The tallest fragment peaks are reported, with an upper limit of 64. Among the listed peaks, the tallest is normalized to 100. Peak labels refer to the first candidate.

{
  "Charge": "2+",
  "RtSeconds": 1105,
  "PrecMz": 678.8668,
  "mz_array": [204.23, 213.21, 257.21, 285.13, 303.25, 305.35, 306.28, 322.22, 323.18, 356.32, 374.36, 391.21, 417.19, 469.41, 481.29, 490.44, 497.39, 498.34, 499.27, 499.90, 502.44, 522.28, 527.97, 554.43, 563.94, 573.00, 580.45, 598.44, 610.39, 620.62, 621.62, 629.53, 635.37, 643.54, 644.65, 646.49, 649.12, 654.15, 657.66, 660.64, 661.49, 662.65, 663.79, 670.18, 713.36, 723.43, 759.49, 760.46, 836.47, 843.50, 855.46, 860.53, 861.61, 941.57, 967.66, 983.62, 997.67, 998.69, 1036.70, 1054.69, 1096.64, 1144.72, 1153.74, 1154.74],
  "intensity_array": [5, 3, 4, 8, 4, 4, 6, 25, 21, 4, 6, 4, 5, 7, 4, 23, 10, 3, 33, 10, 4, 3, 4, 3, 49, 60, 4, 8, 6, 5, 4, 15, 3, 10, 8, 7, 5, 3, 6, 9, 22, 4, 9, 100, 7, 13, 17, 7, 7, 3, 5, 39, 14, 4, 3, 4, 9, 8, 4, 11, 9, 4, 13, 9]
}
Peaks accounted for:
| m/z | ion |
|---|---|
| 204.23 | y2 +GK |
| 303.25 | y3 +V |
| 374.36 | y4 +A |
| 502.44 | y5 +Q |
| 759.49 | y8 +DAA |
| 860.53 | y9 +T |
| 997.67 | y10 +H |
| 499.27 | y10++ |
| 1144.72 | y11 +F |
| 573.00 | y11++ |
| 629.53 | y12++ +L |
| 213.21 | b2 +VL |
| 497.39 | b4 +FH |
| 598.44 | b5 +T |
| 713.36 | b6 +D |
| 855.46 | b8 +AA |
| 983.62 | b9 +Q |
| 1054.69 | b10 +A |
| 1153.74 | b11 +V |
| 356.32 | y4-H2O |
| 843.50 | y9-NH3 |
| 490.44 | y10-H2O++ |
| 563.94 | y11-H2O++ |
| 580.45 | b5-H2O |
| 1036.70 | b10-H2O |
| 469.41 | a4 |
| 670.18 | prec-H2O++ |
| 498.34 | b4 isotope |
| 760.46 | y8 isotope |
| 861.61 | y9 isotope |
| 1154.74 | b11 isotope |
Sequence: VLFHTDAAQAVGK
How sure: 99%
Also possible: n/a
Modifications: none
Precursor mass error: -0.5 ppm
Backbone bonds with an ion: 10 of 12
Protein's organism: Trypanosoma brucei
Neutral mass: 1355.719 Da

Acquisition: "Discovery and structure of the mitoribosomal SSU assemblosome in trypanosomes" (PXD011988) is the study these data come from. The material is from Trypanosoma brucei brucei TREU927. Experimental condition: strain: TREU927; material: affinity-purified mitoribosomal small subunit assembly intermediate. The sample was digested using trypsin. The instrument was LTQ Orbitrap Elite. Low-resolution MS/MS; allow 0.5 m/z on fragment masses.